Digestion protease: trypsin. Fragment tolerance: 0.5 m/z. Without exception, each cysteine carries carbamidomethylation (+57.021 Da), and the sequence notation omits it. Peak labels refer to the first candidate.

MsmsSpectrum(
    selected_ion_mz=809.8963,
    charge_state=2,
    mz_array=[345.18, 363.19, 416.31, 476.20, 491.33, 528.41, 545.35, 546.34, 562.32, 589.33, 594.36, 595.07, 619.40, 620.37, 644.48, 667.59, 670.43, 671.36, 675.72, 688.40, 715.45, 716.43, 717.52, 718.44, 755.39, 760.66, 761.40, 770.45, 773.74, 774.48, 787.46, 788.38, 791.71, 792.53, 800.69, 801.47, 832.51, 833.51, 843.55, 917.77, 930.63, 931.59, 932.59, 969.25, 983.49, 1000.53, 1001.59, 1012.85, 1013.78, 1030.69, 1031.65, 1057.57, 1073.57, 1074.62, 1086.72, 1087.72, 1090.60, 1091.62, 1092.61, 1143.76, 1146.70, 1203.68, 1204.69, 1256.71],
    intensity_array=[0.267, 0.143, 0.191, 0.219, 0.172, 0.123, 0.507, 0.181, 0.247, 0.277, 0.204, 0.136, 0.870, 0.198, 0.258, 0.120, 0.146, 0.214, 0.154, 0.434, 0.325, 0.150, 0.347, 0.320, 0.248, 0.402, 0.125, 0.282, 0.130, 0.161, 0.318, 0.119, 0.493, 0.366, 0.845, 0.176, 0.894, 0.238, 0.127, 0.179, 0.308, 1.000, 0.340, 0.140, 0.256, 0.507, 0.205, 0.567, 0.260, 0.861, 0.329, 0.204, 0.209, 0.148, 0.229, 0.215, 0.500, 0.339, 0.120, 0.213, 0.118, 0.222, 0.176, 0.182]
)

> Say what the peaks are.
363.19: y3; 491.33: y4; 562.32: y5; 619.40: y6; 718.44: y7; 832.51: y8; 931.59: y9; 1030.69: y10; 1143.76: y11; 345.18: b3; 476.20: b4; 589.33: b5; 688.40: b6; 787.46: b7; 1000.53: b9; 1057.57: b10; 1256.71: b12; 545.35: y5-NH3; 670.43: b6-H2O; 671.36: b6-NH3; 770.45: b7-NH3; 983.49: b9-NH3; 800.69: prec-H2O++; 546.34: y5-NH3 13C; 620.37: y6 13C; 788.38: b7 13C; 833.51: y8 13C; 932.59: y9 13C; 1001.59: b9 13C; 1031.65: y10 13C

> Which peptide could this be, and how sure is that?
DDNMIVVNVGAQSTR (99%)

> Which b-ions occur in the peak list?
b3, b4, b5, b6, b7, b9, b10 and b12.

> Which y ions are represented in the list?
y3, y4, y5, y6, y7, y8, y9, y10 and y11.

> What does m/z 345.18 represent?
Peak at m/z 345.18, assigned b3: the first 3 residues (DDN), charge 1+.

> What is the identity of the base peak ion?
The peak at m/z 931.59 is y9: the last 9 residues (VNVGAQSTR), charge 1+.